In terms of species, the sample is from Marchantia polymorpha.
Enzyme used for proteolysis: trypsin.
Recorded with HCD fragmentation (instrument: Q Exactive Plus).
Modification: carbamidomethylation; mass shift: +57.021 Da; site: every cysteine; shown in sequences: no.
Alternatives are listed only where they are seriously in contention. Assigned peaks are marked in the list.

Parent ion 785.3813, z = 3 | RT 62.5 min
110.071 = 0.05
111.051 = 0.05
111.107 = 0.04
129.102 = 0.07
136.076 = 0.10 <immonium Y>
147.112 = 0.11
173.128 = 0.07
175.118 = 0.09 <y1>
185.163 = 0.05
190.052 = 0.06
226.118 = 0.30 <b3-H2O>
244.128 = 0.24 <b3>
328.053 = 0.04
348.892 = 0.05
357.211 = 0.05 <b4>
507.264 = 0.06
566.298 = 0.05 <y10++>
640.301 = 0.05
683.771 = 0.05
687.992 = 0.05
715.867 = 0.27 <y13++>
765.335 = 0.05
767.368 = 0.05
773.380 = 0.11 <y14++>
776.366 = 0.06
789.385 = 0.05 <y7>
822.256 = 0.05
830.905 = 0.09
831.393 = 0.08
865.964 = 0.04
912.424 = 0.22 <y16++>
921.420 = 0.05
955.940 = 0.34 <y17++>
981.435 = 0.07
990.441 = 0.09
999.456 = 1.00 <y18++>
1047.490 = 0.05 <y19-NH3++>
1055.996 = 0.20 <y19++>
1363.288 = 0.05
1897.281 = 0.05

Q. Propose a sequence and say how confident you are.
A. GSVISSYDDGIEVSRPTNQSSR [0.99]

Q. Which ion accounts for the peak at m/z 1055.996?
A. For m/z 1055.996, the assignment is y19++: the last 19 residues (ISSYDDGIEVSRPTNQSSR), charge 2+.

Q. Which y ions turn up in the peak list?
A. y1, y7, y10, y13, y14, y16, y17, y18 and y19.

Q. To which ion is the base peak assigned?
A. At m/z 999.456: y18++, corresponding to the last 18 residues (SSYDDGIEVSRPTNQSSR), charge 2+.

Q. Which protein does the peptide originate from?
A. Uncharacterized protein (AXG93_938s1040, A0A176VRJ9), residues 382 to 403 (other genes whose proteins hold it: 1).